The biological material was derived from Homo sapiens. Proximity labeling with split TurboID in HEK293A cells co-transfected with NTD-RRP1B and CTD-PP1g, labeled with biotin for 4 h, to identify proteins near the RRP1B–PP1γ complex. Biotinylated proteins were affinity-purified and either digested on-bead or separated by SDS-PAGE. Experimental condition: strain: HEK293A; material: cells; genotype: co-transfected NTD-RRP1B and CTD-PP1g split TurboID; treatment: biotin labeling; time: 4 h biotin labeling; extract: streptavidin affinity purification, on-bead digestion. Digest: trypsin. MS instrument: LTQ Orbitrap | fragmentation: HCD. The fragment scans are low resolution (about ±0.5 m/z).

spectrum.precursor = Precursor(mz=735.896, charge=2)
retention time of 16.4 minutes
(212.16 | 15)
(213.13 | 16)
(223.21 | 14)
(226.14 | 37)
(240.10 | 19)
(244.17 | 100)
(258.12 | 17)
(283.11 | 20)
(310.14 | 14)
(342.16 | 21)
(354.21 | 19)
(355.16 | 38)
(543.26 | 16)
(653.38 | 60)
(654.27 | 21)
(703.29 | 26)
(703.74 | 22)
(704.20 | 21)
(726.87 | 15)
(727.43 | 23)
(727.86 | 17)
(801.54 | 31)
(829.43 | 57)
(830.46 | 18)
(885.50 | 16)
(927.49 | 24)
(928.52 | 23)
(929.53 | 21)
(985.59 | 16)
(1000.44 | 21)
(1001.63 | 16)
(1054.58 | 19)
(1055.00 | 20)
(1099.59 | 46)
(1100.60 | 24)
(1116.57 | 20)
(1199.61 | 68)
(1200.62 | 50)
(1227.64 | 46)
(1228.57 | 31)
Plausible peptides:
1. MNGRTVGIVGNQPK (90%)
Calculated monoisotopic mass: 1469.7773 Da; Backbone bonds with an ion: 5 of 13; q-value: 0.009; Protein's organism: Homo sapiens; Neutral mass: 1469.777 Da; Order not shown by the fragments: M1-I8, P13-K14
Fragment assignments:
y_2-H2O: 226.14
y_2: 244.17
y_3-H2O: 354.21
y_5 or b_5-NH3: 543.26
prec-H2O++: 726.87
prec-NH3++: 727.86
b_8: 829.43
b_8 M+1: 830.46
b_9: 928.52
b_10: 985.59
b_11: 1099.59
b_11 M+1: 1100.60
b_12: 1227.64
b_12 M+1: 1228.57